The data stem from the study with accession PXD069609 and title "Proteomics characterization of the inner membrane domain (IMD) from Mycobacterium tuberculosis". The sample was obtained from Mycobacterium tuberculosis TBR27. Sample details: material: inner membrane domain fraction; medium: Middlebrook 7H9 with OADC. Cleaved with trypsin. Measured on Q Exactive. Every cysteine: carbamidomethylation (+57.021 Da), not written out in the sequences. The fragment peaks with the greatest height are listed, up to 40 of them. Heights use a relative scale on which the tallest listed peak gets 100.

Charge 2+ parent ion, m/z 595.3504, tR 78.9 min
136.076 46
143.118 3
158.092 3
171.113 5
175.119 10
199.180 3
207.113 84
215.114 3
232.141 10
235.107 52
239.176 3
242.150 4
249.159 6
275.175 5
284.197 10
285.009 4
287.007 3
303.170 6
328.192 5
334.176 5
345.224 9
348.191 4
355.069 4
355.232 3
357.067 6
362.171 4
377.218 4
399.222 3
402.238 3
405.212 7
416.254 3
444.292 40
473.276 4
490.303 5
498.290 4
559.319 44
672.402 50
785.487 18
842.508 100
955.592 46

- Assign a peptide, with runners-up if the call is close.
  AYLGLLDVLGR
P(correct): 99%
Other contenders: none

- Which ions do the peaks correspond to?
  [(842.508, "y8"), (207.113, "a2"), (235.107, "b2"), (672.402, "y6"), (955.592, "y9"), (136.076, "imm(Y)"), (559.319, "y5"), (444.292, "y4"), (785.487, "y7"), (232.141, "y2"), (284.197, "internal LGL"), (175.119, "y1"), (345.224, "y3"), (405.212, "b4"), (334.176, "internal YLG"), (171.113, "internal LG"), (377.218, "a4"), (348.191, "b3"), (158.092, "y1-17"), (215.114, "y2-17"), (399.222, "internal GLLD"), (143.118, "internal LG-28")]

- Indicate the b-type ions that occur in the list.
  b2, b3 and b4.